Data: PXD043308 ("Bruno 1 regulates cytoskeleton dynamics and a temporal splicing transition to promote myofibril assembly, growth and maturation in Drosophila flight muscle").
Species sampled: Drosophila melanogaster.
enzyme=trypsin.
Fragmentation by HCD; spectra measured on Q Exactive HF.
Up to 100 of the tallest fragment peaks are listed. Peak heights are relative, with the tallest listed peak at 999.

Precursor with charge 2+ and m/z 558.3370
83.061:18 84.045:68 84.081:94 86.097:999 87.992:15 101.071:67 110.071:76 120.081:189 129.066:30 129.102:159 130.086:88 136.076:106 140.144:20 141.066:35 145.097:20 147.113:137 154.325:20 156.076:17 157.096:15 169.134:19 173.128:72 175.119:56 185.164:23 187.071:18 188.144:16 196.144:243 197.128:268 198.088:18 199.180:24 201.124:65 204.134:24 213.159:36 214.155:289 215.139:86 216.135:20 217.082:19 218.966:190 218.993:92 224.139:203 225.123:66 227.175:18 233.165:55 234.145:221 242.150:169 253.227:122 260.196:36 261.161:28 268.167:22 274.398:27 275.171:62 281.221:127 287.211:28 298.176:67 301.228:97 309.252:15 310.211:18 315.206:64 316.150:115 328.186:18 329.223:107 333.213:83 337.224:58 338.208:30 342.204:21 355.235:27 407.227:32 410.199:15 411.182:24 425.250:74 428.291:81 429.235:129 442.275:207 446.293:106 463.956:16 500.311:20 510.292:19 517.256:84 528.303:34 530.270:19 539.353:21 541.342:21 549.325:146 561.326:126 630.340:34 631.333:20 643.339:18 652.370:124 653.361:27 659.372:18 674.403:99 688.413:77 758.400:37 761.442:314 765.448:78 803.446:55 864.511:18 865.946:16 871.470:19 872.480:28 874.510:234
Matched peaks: 84.045: Q-17 immonium | 84.081: K-17 immonium | 86.097: L/I immonium | 101.071: a1 | 129.102: y1-18 | 130.086: y1-17 | 147.113: y1 | 173.128: internal IS-28 | 185.164: internal LV-28 | 199.180: internal LI-28 | 201.124: internal IS | 213.159: internal LV | 214.155: a2 | 216.135: y2-18 | 224.139: b2-18 | 225.123: b2-17 | 227.175: internal LI | 234.145: y2 | 242.150: b2 | 315.206: y3-18 | 316.150: internal SLD | 328.186: internal DLV | 333.213: y3 | 337.224: b3-18 | 338.208: b3-17 | 342.204: internal LDL | 355.235: b3 | 428.291: y4-18 | 429.235: internal ISLD | 446.293: y4 | 549.325: parent-18^2 | 561.326: y5 | 652.370: b6-18 | 674.403: y6 | 761.442: y7 | 765.448: b7-18 | 864.511: b8-18
Peptide matches:
- QLISLDLVSK: 99%
Modified residues: none | Theoretical neutral mass: 1114.6598 Da | Explained intensity: 55% | Bonds covered: 8 of 9